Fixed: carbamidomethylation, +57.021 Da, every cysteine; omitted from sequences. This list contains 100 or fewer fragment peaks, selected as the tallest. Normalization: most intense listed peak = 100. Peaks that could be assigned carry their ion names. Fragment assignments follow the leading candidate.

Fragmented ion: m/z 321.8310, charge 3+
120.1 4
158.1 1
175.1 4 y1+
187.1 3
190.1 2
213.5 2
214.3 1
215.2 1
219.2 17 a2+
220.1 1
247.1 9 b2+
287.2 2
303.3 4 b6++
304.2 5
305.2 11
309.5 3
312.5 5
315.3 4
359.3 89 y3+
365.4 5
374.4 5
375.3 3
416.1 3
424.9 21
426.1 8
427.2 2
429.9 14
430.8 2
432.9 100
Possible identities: {"[Acetyl]-M[Oxidation]GVAMGLAR": "good"}
Modifications: acetylation on the N-terminus and oxidation on M1 | Matched intensity: 37% | Bonds covered: 3 of 8 | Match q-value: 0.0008 | Source protein: L-lactate dehydrogenase (lctE_2, A0A2X2JYG9) | Residues: 1-9 | Protein's organism: Staphylococcus aureus

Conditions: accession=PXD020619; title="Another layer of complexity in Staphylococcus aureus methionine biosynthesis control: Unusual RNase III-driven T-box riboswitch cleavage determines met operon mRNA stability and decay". The sample originates from Staphylococcus aureus subsp. aureus str. Newman. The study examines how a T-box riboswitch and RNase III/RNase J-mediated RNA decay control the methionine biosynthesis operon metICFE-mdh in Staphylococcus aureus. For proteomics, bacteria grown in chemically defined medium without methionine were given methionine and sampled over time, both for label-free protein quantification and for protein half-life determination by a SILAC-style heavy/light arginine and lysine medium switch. Experimental condition: strain: Newman; material: cells; medium: chemically defined medium without methionine; treatment: methionine addition after methionine deprivation; dose: 10 mM methionine. The protease here was trypsin. Fragment m/z values are accurate only to about 0.5.